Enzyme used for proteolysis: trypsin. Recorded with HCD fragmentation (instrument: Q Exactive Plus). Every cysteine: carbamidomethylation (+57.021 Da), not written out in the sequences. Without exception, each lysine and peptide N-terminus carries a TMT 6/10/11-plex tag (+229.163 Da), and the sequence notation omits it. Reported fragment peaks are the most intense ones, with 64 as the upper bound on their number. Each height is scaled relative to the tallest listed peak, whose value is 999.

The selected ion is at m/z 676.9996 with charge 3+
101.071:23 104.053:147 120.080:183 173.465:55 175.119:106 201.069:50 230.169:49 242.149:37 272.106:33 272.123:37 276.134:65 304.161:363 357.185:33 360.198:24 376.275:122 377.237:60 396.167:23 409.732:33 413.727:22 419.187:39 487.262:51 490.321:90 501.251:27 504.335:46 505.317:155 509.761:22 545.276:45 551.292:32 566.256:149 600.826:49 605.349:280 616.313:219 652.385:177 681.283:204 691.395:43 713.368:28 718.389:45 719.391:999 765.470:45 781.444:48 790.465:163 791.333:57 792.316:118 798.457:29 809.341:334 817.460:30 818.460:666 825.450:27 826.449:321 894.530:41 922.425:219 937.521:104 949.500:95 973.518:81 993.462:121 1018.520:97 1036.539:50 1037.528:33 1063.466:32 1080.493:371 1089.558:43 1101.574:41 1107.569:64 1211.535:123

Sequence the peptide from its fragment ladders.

The precursor sits at m/z 676.9996 with charge 3+, so the neutral mass is 2027.977 Da.

Take water plus a proton (19.018) as the start and read the y series from the C-terminus:
y1 175.119: +156.101 = R
y2 304.161: +129.042 = E
y3 419.187: +115.026 = D
y4 566.256: +147.069 = F
y5 681.283: +115.027 = D
y6 809.341: +128.058 = Q
y7 922.425: +113.084 = L/I
y8 993.462: +71.037 = A
y9 1080.493: +87.031 = S
y10 1211.535: +131.042 = M
Gap from the last y ion to MH+: 817.45 = a gap, not read here

Starting from a proton (1.007), the b series reads from the N-terminus:
b1 377.237: +376.230 = F with the terminal +229.16
b2 490.321: +113.084 = L/I
b3 605.349: +115.028 = D
b4 719.391: +114.042 = N
b5 818.460: +99.069 = V
b6 949.500: +131.040 = M
b7 1036.539: +87.039 = S
b8 1107.569: +71.030 = A

The match is FIDNVMSALQDFDER (calculated mass 2027.983 Da). Telling L from I takes more than these masses.

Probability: 99%
Fragment ions: 101.071 = imm. Q; 104.053 = imm. M; 120.080 = imm. F; 175.119 = y1; 230.169 = intact tag; 242.149 = LQ internal; 304.161 = y2; 377.237 = b1; 396.167 = y6-H2O++; 419.187 = y3; 490.321 = b2; 566.256 = y4; 605.349 = b3; 681.283 = y5; 691.395 = a4; 719.391 = b4; 790.465 = a5; 791.333 = y6-H2O; 792.316 = y6-NH3; 809.341 = y6; 818.460 = b5; 922.425 = y7; 949.500 = b6; 993.462 = y8; 1018.520 = b7-H2O; 1036.539 = b7; 1063.466 = y9-NH3; 1080.493 = y9; 1089.558 = b8-H2O; 1107.569 = b8; 1211.535 = y10